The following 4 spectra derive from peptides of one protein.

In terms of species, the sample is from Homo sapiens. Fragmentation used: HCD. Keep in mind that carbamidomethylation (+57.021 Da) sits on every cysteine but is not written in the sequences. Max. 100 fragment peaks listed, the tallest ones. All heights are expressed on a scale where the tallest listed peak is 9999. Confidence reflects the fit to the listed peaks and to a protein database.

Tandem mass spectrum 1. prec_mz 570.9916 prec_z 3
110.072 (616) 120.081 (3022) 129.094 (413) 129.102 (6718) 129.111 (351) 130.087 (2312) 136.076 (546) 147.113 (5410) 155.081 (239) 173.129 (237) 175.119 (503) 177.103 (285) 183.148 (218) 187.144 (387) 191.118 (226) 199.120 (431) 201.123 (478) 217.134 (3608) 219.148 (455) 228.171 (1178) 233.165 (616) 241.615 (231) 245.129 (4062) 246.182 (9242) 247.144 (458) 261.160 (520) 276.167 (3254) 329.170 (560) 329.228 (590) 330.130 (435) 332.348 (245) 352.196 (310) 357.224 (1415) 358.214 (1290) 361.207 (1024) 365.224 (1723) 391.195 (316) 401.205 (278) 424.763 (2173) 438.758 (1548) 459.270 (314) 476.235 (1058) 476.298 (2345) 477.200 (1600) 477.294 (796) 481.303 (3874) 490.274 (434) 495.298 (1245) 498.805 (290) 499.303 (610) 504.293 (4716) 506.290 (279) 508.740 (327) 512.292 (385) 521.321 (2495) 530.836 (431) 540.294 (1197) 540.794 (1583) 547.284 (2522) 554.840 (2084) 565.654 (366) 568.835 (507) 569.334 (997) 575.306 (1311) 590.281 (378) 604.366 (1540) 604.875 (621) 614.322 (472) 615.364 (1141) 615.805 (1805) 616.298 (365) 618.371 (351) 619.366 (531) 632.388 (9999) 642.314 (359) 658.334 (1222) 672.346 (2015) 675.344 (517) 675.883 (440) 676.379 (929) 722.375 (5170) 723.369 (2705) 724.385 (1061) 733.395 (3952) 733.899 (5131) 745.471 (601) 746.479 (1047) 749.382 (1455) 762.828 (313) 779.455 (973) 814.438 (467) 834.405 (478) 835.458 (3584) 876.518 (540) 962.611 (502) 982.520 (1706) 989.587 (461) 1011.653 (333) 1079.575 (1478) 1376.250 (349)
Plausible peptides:
* RSIFKPFIFVDDVK [confident]
Marked peaks: [(120.081, "imm(F)"), (129.102, "y1-H2O"), (129.111, "a1"), (130.087, "y1-NH3"), (147.113, "y1"), (173.129, "int(SI-CO)"), (201.123, "int(SI)"), (217.134, "int(PF-CO)"), (219.148, "int(FV-CO)"), (228.171, "y2-H2O"), (233.165, "int(IF-CO)"), (245.129, "int(PF)"), (246.182, "y2"), (247.144, "int(FV)"), (261.160, "int(IF)"), (329.228, "a3"), (330.130, "int(VDD)"), (357.224, "b3"), (358.214, "int(PFI)"), (361.207, "y3"), (365.224, "b6++"), (438.758, "b7++"), (476.235, "y4"), (476.298, "a4"), (477.200, "int(FVDD)"), (495.298, "b8++"), (504.293, "b4"), (540.294, "y9++"), (540.794, "y9++ 13C"), (568.835, "b9++"), (575.306, "y5"), (615.364, "b5-NH3"), (618.371, "b10++"), (632.388, "b5"), (675.883, "b11++"), (722.375, "y6"), (724.385, "b12-H2O++"), (733.395, "b12++"), (733.899, "b12++ 13C"), (835.458, "y7"), (876.518, "b7"), (982.520, "y8"), (989.587, "b8"), (1079.575, "y9")]

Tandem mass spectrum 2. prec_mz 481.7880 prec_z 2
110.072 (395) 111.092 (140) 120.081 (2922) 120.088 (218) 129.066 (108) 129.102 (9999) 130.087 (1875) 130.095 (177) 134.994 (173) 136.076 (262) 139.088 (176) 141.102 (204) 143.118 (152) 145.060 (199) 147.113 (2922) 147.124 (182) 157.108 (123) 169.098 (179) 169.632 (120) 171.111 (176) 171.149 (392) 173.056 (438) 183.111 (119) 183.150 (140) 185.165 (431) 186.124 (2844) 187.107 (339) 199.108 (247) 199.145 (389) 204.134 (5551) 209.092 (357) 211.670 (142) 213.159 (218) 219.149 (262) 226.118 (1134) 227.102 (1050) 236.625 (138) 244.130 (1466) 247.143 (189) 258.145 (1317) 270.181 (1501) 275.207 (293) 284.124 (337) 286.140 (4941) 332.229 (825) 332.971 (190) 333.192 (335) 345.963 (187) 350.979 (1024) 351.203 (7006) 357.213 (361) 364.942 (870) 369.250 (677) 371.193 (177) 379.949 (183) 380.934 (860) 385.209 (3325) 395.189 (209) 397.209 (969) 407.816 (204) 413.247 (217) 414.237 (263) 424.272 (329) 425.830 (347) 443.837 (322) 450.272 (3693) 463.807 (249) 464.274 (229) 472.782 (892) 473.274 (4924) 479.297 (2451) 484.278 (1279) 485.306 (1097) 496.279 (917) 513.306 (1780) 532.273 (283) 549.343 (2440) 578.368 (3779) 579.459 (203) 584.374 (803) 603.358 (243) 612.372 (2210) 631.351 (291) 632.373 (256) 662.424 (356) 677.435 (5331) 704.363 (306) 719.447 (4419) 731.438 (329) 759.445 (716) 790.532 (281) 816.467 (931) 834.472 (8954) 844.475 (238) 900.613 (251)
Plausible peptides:
* KDGLVVFGK [confident]
Marked peaks: [(120.081, "imm(F)"), (129.102, "y1-H2O"), (130.087, "y1-NH3"), (143.118, "int(GL-CO)"), (145.060, "int(DG-CO)"), (147.113, "y1"), (171.111, "int(GL)"), (171.149, "int(VV-CO)"), (173.056, "int(DG)"), (185.165, "int(LV-CO)"), (186.124, "y2-H2O"), (187.107, "y2-NH3"), (199.108, "b4-NH3++"), (199.145, "int(VV)"), (204.134, "y2"), (213.159, "int(LV)"), (219.149, "int(VF-CO)"), (226.118, "b2-H2O"), (227.102, "b2-NH3"), (244.130, "b2"), (247.143, "int(VF)"), (270.181, "int(GLV)"), (284.124, "b3-NH3"), (286.140, "int(DGL)"), (333.192, "y3-H2O"), (351.203, "y3"), (369.250, "int(GLVV)"), (385.209, "int(DGLV)"), (397.209, "b4-NH3"), (414.237, "b4"), (450.272, "y4"), (472.782, "parent-H2O++"), (473.274, "parent-NH3++"), (485.306, "a5"), (496.279, "b5-NH3"), (513.306, "b5"), (549.343, "y5"), (584.374, "a6"), (612.372, "b6"), (662.424, "y6"), (719.447, "y7"), (759.445, "b7"), (816.467, "b8"), (834.472, "y8")]

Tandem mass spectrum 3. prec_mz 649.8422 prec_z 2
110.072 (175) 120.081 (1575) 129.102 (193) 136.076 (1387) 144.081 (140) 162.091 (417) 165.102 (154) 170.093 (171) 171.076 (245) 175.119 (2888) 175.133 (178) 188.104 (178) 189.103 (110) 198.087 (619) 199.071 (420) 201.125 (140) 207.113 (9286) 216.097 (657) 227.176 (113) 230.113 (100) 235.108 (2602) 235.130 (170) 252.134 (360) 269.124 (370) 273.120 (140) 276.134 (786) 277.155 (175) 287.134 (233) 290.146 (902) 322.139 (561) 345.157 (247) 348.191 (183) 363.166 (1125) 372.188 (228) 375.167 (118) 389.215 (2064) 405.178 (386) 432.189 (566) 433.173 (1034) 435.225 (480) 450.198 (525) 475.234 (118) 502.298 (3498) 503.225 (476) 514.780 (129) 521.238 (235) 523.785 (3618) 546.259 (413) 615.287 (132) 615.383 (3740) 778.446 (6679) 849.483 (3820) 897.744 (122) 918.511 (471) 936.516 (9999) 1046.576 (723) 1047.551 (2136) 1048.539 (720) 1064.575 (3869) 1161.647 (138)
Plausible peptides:
* SFQSAYLIVDR [confident]
Marked peaks: [(120.081, "imm(F)"), (136.076, "imm(Y)"), (175.119, "y1"), (188.104, "int(QS-CO)"), (198.087, "int(QS-H2O)"), (207.113, "a2"), (216.097, "int(QS)"), (227.176, "int(LI)"), (235.108, "b2"), (269.124, "int(QSA-H2O)"), (273.120, "y2-NH3"), (276.134, "int(FQ)"), (277.155, "int(YL)"), (287.134, "int(QSA)"), (290.146, "y2"), (322.139, "int(SAY)"), (345.157, "b3-H2O"), (348.191, "int(AYL)"), (363.166, "b3"), (372.188, "y3-NH3"), (389.215, "y3"), (432.189, "b4-H2O"), (433.173, "b4-NH3"), (435.225, "int(SAYL)"), (450.198, "b4"), (502.298, "y4"), (503.225, "b5-H2O"), (521.238, "b5"), (523.785, "y9-H2O++"), (615.383, "y5"), (778.446, "y6"), (849.483, "y7"), (918.511, "y8-H2O"), (936.516, "y8"), (1047.551, "y9-NH3"), (1064.575, "y9")]

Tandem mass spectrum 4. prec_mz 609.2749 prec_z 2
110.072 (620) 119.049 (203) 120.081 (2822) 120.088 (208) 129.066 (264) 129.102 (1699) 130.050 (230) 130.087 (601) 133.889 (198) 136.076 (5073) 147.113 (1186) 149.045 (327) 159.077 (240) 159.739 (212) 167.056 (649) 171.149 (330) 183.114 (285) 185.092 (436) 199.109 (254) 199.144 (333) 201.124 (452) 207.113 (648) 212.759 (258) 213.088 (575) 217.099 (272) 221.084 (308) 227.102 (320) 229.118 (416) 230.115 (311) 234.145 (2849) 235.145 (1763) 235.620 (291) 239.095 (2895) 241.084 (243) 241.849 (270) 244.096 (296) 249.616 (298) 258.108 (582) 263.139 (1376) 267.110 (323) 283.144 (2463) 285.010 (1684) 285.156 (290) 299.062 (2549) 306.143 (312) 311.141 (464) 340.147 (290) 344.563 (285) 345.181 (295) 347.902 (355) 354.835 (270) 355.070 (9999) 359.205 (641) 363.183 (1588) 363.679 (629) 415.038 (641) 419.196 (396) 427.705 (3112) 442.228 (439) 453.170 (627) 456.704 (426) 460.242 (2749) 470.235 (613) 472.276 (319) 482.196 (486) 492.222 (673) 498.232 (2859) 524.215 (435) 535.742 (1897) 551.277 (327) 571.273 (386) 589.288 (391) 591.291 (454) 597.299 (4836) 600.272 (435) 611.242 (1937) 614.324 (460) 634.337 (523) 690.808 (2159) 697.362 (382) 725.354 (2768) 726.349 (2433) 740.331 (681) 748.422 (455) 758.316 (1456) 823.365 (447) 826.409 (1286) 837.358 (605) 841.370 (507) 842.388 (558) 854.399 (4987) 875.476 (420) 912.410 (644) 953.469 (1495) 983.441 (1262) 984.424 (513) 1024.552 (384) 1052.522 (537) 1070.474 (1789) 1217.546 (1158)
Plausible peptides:
* FSAADHEPESK [confident]
Marked peaks: [(110.072, "imm(H)"), (120.081, "imm(F)"), (129.102, "y1-H2O"), (130.087, "y1-NH3"), (147.113, "y1"), (207.113, "a2"), (217.099, "b2-H2O"), (230.115, "int(SAA)"), (234.145, "y2"), (258.108, "int(AAD)"), (306.143, "b3"), (345.181, "y3-H2O"), (363.183, "y3"), (363.679, "y6++"), (442.228, "y4-H2O"), (453.170, "int(ADHE)"), (456.704, "y8++"), (460.242, "y4"), (492.222, "y9++"), (535.742, "y10++"), (571.273, "y5-H2O"), (589.288, "y5"), (600.272, "parent-H2O++"), (726.349, "y6"), (758.316, "b7"), (823.365, "y7-H2O"), (837.358, "b8-H2O"), (841.370, "y7"), (912.410, "y8"), (983.441, "y9"), (984.424, "b9"), (1070.474, "y10"), (1217.546, "parent")]

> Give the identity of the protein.
Secernin-1 (SCRN1, Q12765).

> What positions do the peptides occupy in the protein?
KDGLVVFGK (18-26), FSAADHEPESK (41-51), SFQSAYLIVDR (152-162), RSIFKPFIFVDDVK (302-315).

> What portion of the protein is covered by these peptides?
45 of 414 residues; coverage 11%.